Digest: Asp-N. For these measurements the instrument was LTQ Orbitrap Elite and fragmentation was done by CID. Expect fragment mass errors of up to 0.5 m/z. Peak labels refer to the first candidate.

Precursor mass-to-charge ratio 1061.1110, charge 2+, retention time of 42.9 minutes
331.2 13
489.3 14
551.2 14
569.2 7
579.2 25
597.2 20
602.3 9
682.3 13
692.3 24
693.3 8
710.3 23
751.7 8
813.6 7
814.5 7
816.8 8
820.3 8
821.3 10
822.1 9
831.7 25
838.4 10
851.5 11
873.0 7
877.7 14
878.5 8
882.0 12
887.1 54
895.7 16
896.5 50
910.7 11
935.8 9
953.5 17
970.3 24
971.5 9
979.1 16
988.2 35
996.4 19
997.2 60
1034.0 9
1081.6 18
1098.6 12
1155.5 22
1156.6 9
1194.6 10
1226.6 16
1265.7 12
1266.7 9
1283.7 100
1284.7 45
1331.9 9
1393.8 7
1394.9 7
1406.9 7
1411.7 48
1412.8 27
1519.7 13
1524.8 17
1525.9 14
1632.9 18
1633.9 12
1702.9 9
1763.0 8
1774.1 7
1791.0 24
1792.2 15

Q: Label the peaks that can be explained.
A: 1283.7 y13, 887.1 b18-H2O^2, 896.5 b18^2, 1411.7 y14, 1284.7 y13 M+1, 988.2 b20^2, 1412.8 y14 M+1, 831.7 y16^2, 579.2 b6-H2O, 1791.0 b18, 692.3 b7-H2O, 710.3 b7, 597.2 b6, 996.4 y20^2, 1632.9 b16, 1081.6 y10-NH3, 1524.8 y15, 953.5 y9-NH3, 1226.6 y12, 1792.2 b18 M+1, 489.3 y5, 1525.9 y15 M+1, 682.3 a7, 1519.7 b15, 331.2 y3, 1265.7 y13-H2O, 1633.9 b16 M+1, 1098.6 y10, 910.7 y18^2, 838.4 b8, 821.3 b8-NH3, 1702.9 b17-NH3, 602.3 y6, 1763.0 a18, 820.3 b8-H2O, 693.3 b7-H2O M+1, 1394.9 y14-NH3, 569.2 a6, 1393.8 y14-H2O, 1406.9 b14

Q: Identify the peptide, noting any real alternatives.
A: ETASAHLKGGAKRVIISAPSK
Confidence: confident
Next best: none

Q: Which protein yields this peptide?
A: Glyceraldehyde-3-phosphate dehydrogenase 2 (gpd3, O43026), residues 106 to 126 (other genes whose proteins hold it: 1).

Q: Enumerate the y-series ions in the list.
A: y3, y5, y6, y10, y12, y13, y14, y15, y16, y18 and y20.